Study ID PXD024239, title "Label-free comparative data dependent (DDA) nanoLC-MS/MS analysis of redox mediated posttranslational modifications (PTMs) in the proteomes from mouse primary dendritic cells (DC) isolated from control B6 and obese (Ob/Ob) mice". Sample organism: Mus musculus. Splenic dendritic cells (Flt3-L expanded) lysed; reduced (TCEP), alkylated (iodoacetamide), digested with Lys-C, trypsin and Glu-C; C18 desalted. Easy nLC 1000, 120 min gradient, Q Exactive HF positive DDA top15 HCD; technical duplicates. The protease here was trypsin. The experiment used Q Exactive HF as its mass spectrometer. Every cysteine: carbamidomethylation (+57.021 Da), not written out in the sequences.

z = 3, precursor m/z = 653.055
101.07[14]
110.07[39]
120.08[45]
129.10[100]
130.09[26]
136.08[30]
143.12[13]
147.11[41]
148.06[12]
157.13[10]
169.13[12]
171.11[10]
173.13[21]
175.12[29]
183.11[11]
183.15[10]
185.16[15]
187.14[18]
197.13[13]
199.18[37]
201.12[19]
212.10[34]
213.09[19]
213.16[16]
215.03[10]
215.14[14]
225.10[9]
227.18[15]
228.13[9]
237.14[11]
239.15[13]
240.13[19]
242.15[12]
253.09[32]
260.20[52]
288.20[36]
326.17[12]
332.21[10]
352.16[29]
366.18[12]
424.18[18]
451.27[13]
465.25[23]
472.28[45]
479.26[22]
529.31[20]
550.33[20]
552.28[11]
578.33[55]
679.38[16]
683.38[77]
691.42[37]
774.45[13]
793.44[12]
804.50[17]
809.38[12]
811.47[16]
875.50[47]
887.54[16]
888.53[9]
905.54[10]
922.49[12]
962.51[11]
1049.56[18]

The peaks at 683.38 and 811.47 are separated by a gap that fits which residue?
The step is 128.09; lysine (K) has residue mass 128.09 and matches it.

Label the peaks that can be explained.
147.11  y(1)+
260.20  y(2)+
472.28  y(4)+
683.38  y(6)+
811.47  y(7)+
227.18  b(2)+
479.26  b(4)+
240.13  b(4)++
578.33  b(5)+
691.42  b(6)+
804.50  b(7)+
905.54  b(8)+
129.10  y(1)-H2O+
130.09  y(1)-NH3+
922.49  y(8)-NH3+
887.54  b(8)-H2O+
199.18  a(2)+
451.27  a(4)+
550.33  a(5)+
326.17  int(PDL)
352.16  int(DHV)
366.18  int(LDH)
424.18  int(PNPD)
465.25  int(LDHV)
101.07  immonium Q
110.07  immonium H

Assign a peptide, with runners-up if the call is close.
LLDHVLLTLQKPNPDLK
Reliability: 99%
Also possible: none in contention